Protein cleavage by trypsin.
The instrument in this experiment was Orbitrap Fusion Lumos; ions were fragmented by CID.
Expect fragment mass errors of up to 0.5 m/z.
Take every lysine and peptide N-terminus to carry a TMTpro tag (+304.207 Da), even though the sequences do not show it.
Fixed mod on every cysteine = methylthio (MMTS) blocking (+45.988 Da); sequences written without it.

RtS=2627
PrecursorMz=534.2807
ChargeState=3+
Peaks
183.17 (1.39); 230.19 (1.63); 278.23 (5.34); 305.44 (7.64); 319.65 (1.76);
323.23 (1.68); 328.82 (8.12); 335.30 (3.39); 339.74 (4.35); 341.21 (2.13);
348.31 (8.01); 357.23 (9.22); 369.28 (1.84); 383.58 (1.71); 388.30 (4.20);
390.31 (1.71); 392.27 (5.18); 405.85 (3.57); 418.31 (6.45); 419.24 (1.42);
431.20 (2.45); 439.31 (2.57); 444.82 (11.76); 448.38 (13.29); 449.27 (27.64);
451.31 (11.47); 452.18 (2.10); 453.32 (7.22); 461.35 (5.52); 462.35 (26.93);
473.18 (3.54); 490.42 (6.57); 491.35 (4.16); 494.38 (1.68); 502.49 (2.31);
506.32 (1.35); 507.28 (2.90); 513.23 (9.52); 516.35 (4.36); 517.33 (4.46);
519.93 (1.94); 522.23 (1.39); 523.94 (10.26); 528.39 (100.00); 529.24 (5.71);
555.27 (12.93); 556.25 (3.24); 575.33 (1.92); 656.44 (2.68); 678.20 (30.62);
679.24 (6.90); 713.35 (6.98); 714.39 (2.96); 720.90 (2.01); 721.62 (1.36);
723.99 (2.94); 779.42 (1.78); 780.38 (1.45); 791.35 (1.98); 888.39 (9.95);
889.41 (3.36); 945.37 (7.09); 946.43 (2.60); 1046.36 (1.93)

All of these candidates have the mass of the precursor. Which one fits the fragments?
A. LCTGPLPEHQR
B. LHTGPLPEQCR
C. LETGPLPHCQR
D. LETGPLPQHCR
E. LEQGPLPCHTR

The answer is B, LHTGPLPEQCR. The b and y ion matches total 4 for A, 20 for B, 4 for C, 3 for D and 1 for E.

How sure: 99%
Interpreted peaks:
  678.20 y5
  339.74 y5^2
  888.39 y7
  444.82 y7^2
  945.37 y8
  473.18 y8^2
  523.94 y9^2
  418.31 b1
  555.27 b2
  278.23 b2^2
  656.44 b3
  328.82 b3^2
  713.35 b4
  357.23 b4^2
  405.85 b5^2
  462.35 b6^2
  348.31 b4-18^2
  453.32 b6-18^2
  528.39 prec-18^3
  419.24 b1 iso1
  556.25 b2 iso1
  679.24 y5 iso1
  714.39 b4 iso1
  889.41 y7 iso1
  946.43 y8 iso1